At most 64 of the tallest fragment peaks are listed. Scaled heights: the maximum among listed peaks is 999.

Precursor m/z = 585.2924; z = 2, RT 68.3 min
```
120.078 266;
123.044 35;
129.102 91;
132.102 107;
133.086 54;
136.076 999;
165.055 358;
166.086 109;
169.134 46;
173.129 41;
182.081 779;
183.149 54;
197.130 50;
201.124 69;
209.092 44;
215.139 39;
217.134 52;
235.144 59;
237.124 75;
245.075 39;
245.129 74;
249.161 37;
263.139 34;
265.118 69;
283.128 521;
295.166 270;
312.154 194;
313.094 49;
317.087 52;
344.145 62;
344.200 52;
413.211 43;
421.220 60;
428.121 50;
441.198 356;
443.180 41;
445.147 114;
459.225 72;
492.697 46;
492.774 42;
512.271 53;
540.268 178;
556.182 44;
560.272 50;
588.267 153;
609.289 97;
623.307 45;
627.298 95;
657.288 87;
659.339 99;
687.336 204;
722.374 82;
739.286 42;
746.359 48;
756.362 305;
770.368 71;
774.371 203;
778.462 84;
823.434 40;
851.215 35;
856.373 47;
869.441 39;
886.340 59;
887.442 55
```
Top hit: FPVDEVSITY
P(correct): 0.99
PTMs: none; Chemical formula: C55H80N10O18; Monoisotopic mass: 1168.5652 Da; Matched intensity: 63%; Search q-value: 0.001; Precursor neutral mass: 1168.570 Da
Identified fragments: Y immonium at 136.076, internal PV-CO at 169.134, internal SI-CO at 173.129, y1 at 182.081, internal PV at 197.130, internal SI at 201.124, internal IT at 215.139, a2 at 217.134, internal DE at 245.075, b2 at 245.129, y2-H2O at 265.118, y2 at 283.128, internal PVD at 312.154, internal VDE at 344.145, b3 at 344.200, internal PVDE at 441.198, b4 at 459.225, internal PVDEV at 540.268, a5 at 560.272, b5 at 588.267, internal PVDEVS at 627.298, a6 at 659.339, b6 at 687.336, b7-H2O at 756.362, b7 at 774.371, b8-H2O at 869.441, b8 at 887.442

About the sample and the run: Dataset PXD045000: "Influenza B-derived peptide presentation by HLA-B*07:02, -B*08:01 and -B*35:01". This sample is of Homo sapiens origin. Enzyme field: none; sample not digested. Instrument for these spectra: Q Exactive.